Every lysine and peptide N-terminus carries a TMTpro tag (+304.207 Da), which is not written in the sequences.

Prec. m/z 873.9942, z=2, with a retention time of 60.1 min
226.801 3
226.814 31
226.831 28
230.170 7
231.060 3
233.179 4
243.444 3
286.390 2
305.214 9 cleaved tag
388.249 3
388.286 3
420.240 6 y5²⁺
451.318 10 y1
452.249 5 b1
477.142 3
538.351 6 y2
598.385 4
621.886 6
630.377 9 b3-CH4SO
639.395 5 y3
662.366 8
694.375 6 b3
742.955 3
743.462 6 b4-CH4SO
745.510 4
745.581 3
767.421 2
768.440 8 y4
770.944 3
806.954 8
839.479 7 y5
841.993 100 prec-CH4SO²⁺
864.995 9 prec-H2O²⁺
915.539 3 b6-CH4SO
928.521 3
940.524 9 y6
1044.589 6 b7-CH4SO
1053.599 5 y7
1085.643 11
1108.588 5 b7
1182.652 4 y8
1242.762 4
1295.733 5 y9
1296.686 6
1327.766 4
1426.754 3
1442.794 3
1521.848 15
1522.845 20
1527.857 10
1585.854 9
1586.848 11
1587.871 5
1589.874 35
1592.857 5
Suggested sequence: M(+15.99)LELTAETSK - confident
Modifications: oxidation on M1 | Precursor error: +0.5 ppm | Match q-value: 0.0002 | Protein match: Uncharacterized protein (Bd0161, Q6MRC7) | Measured neutral mass: 1745.974 Da

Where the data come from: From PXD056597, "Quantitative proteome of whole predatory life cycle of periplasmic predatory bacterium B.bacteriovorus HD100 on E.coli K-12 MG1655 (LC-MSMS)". In terms of species, the sample is from Bdellovibrio bacteriovorus HD100. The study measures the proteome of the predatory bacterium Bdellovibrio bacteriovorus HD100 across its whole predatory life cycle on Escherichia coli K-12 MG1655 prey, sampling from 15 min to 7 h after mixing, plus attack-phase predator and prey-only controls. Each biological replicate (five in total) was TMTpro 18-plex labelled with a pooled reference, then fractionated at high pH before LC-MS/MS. Experimental condition: strain: HD100 and K-12 MG1655; material: cell pellet; genotype: wild type; medium: Ca/HEPES buffer. The digestion used trypsin. The measurements were made on Orbitrap Fusion Lumos.